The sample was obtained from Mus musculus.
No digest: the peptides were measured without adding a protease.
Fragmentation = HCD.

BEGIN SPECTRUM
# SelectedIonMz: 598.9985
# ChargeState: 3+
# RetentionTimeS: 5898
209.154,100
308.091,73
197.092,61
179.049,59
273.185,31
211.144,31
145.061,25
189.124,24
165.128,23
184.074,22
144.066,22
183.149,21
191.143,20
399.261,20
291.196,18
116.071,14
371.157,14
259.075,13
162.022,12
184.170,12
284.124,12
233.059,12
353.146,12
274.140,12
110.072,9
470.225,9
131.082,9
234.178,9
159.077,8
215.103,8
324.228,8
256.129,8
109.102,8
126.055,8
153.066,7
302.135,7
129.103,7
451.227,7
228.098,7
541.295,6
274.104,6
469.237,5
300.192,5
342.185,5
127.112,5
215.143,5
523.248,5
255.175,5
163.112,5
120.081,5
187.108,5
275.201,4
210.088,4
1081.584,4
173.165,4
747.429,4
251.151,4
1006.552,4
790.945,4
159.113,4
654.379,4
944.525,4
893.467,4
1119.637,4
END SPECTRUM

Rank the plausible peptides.
[Acetyl]-TASSVLLHTGQKMPLIG
ID confidence: 0.99

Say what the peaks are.
- 110.072: imm H
- 116.071: a1
- 144.066: b1
- 187.108: a2
- 189.124: y2
- 197.092: b2-H2O
- 215.103: b2
- 274.140: a3
- 284.124: b3-H2O
- 300.192: int SVL
- 302.135: b3
- 324.228: int PLI
- 342.185: int MPL
- 371.157: b4-H2O
- 399.261: y4
- 470.225: b5-H2O
- 541.295: y10^2+
- 654.379: y12^2+
- 747.429: y14^2+
- 790.945: y15^2+
- 944.525: y9
- 1081.584: y10